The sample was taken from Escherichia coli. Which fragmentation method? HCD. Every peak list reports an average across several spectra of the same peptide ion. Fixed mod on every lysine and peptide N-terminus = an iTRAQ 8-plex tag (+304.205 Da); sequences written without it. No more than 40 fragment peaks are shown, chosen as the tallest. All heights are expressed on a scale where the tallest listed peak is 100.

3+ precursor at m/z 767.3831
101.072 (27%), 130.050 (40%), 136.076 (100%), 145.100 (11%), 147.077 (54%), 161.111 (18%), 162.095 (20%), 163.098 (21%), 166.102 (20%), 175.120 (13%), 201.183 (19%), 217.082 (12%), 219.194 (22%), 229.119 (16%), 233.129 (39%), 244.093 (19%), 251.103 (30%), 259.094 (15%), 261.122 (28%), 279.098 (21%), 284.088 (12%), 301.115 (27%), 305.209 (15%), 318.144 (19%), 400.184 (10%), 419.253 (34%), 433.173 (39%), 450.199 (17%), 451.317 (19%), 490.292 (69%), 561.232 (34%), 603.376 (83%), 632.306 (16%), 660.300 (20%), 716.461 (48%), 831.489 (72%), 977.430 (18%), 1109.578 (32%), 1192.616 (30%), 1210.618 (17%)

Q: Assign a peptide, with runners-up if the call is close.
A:
1) NALIDYDTLPYGDQVGNQ - confident, 99%

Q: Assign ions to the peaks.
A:
- immonium Q, 101.072
- y1-NH3, 130.050
- immonium Y, 136.076
- y1, 147.077
- internal-DT, 217.082
- internal-ID, 229.119
- y2-NH3, 244.093
- internal-DY-CO, 251.103
- y2, 261.122
- internal-DY, 279.098
- y3-NH3, 301.115
- intact tag, 305.209
- y3, 318.144
- y4-NH3, 400.184
- b1, 419.253
- internal-PYGD, 433.173
- b2, 490.292
- internal-PYGDQ, 561.232
- b3, 603.376
- y6, 660.300
- b4, 716.461
- b5, 831.489
- y9, 977.430
- b7, 1109.578
- b8-H2O, 1192.616
- b8, 1210.618

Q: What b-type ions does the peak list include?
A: b1, b2, b3, b4, b5, b7 and b8.

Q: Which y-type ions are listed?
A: y1, y2, y3, y6 and y9.